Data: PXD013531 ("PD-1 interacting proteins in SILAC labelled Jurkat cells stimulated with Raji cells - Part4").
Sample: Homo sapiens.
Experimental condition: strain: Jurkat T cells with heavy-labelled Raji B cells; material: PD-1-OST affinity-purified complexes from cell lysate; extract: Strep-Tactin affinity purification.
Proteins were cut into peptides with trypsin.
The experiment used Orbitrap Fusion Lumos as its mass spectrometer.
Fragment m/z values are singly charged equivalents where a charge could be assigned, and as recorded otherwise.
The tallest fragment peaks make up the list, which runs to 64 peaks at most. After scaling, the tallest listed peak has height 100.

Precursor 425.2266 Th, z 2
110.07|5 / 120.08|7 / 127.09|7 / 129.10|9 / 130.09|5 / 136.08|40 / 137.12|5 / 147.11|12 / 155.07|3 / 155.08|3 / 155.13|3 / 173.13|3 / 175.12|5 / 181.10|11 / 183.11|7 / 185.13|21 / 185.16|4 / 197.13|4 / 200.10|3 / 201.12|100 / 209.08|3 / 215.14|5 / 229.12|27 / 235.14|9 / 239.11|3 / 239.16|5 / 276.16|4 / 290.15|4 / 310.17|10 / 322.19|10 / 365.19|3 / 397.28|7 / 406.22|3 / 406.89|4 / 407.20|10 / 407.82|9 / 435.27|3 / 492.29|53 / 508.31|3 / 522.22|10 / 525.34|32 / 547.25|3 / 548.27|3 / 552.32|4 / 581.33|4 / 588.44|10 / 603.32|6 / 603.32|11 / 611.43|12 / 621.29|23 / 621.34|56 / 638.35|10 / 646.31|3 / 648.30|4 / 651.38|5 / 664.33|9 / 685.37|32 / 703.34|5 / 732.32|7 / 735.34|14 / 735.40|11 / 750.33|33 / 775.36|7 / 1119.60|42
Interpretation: DLEGLHR[Label:13C(6)15N(4)]
Assignment confidence: firm
Theoretical neutral mass: 848.4380 Da | Mass error: +0.8 ppm | Cleavages seen: 5 of 6 | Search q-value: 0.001 | Protein's organism: Homo sapiens | Order not shown by the fragments: D1-L2
Annotated peaks: {"110.07": "Imm-H", "185.13": "y1", "201.12": "a2", "229.12": "b2", "322.19": "y2", "435.27": "y3", "492.29": "y4", "603.32": "y5-H2O", "621.34": "y5"}